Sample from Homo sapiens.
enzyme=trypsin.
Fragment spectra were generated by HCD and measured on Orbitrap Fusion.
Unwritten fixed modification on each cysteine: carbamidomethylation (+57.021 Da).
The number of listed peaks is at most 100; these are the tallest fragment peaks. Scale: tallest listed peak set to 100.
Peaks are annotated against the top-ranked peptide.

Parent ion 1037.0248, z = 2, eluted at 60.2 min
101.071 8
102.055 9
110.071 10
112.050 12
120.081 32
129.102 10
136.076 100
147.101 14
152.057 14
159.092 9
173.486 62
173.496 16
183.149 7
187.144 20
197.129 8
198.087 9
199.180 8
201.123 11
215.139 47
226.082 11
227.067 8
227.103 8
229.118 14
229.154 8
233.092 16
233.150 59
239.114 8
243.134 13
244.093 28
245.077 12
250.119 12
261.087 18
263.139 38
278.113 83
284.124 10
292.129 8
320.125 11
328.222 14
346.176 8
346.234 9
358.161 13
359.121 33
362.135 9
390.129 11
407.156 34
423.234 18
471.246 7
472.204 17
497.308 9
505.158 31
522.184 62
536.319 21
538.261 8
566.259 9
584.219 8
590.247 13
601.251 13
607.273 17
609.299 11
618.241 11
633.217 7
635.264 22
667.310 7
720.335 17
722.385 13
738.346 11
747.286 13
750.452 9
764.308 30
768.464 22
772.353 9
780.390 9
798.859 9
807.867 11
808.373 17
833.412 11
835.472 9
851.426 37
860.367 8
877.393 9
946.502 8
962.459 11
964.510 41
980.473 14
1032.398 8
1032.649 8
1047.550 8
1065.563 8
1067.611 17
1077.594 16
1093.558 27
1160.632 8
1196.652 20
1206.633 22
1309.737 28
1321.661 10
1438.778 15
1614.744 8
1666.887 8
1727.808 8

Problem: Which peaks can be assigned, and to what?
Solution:
y2 233.150
y3 346.234
y7 768.464
y10 1067.611
y11 1196.652
y12 1309.737
y13 1438.778
y15 1666.887
b2 278.113
b3 407.156
b4 522.184
b5 635.264
b6 764.308
b7 877.393
b13++ 772.353
b14++ 807.867
b15 1727.808
y2-H2O 215.139
y3-H2O 328.222
y7-H2O 750.452
b2-NH3 261.087
b3-NH3 390.129
b4-NH3 505.158
b5-NH3 618.241
b6-NH3 747.286
b7-NH3 860.367
b14-H2O++ 798.859
a2 250.119
a5 607.273
int(DL-CO) 201.123
int(NE-H2O) 226.082
int(ED-H2O) 227.067
int(DL) 229.118
int(HT) 239.114
int(LE) 243.134
int(NE) 244.093
int(ED) 245.077
int(EDL) 358.161
int(NED) 359.121
int(AIHT) 423.234
int(DLEL) 471.246
int(NEDL) 472.204
imm E 102.055
imm H 110.071
imm Y 136.076
b14++ isotope 808.373

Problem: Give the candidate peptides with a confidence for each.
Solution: {"YNEDLELEDAIHTAILTL": 0.99}

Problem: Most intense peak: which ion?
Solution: At m/z 136.076 the ion is imm Y, which denotes the immonium ion of tyrosine.

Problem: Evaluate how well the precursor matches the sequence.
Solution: m/z calculated: 1037.0230. Resulting error: +1.8 ppm.

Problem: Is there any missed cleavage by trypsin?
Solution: Zero.

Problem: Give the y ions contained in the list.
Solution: y2, y3, y7, y10, y11, y12, y13 and y15.